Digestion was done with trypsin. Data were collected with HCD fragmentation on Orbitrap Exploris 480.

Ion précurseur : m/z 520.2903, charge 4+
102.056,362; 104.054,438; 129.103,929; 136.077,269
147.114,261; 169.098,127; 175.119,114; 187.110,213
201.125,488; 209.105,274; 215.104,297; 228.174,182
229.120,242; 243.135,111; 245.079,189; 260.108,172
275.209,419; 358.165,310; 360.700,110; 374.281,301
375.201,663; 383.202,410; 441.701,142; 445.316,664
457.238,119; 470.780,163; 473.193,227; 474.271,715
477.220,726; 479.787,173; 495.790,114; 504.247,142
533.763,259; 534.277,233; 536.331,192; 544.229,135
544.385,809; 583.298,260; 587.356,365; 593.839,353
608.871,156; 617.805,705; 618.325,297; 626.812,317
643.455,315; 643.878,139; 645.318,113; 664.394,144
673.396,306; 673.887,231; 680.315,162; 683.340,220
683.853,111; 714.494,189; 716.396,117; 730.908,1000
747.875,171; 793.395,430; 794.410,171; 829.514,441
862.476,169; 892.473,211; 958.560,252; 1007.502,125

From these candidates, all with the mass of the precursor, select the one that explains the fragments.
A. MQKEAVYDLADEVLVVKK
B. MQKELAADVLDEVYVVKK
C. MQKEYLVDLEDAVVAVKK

Pick C, MQKEYLVDLEDAVVAVKK. Count of matched b and y ions: 4 for A, 4 for B and 18 for C.

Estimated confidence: high, 99%
Annotated peaks: 102.056 = E immonium, 104.054 = M immonium, 129.103 = y1-H2O, 136.077 = Y immonium, 147.114 = y1, 260.108 = b2, 275.209 = y2, 358.165 = int DLE, 374.281 = y3, 445.316 = y4, 470.780 = y9-H2O^2+, 473.193 = int DLED, 479.787 = y9^2+, 504.247 = b8^2+, 536.331 = y10^2+, 544.385 = y5, 593.839 = y11^2+, 643.455 = y6, 680.315 = b5, 714.494 = y7, 793.395 = b6, 829.514 = y8, 892.473 = b7, 958.560 = y9, 1007.502 = b8
Probably co-isolated: AHFYPEHALVSLELVAER, charge 4, m/z 521.03; its peaks: 175.119 = y1, 209.105 = b2, 375.201 = y3, 474.271 = y4, 587.356 = y5, 716.396 = y6